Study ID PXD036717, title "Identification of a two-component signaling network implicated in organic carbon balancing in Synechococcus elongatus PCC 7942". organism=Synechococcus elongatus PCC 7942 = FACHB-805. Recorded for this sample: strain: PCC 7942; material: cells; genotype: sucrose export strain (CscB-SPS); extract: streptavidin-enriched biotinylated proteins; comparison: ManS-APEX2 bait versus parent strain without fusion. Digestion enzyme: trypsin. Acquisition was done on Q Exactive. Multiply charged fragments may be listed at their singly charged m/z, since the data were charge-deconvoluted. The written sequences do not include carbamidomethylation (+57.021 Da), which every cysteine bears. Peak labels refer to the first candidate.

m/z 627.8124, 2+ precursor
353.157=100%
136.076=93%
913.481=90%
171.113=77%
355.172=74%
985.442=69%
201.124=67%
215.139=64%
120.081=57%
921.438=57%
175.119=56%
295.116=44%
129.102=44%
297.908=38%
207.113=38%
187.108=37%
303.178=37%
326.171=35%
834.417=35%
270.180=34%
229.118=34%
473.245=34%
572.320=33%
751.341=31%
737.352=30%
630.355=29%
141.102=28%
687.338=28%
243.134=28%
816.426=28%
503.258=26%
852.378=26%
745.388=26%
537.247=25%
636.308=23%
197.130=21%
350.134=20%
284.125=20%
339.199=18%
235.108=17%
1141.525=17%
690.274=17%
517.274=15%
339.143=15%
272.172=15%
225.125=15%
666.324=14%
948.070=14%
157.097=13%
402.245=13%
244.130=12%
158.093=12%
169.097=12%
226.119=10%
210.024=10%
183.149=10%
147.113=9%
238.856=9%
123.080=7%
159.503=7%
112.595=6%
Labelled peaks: 175.119 = y1 +R | 537.247 = y4 +QSM(ox) | 636.308 = y5 +V | 751.341 = y6 +D | 985.442 = y8 +SF | 1141.525 = y10 +GV | 171.113 = b2 +IG | 270.180 = b3 +V | 158.093 = y1-NH3 | 473.245 = y4-CH4SO | 687.338 = y6-CH4SO | 834.417 = y7-CH4SO | 921.438 = y8-CH4SO | 339.199 = b4-H2O | 226.119 = internal GVS-H2O | 244.130 = internal GVS | 350.134 = internal SFD | 120.081 = imm. F
Proposed peptide: IGVSFDVQSM(ox)R
Reliability: almost certain, 99%
Modifications: oxidation on M10
Monoisotopic mass: 1253.6074 Da
Bonds covered: 7 of 10
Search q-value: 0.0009
From protein: FAD-dependent thymidylate synthase (Synpcc7942_1044, Q31PE5)
Taxon: Synechococcus elongatus
Measured neutral mass: 1253.610 Da
Residues the ladder does not order: S4-F5, Q8-M10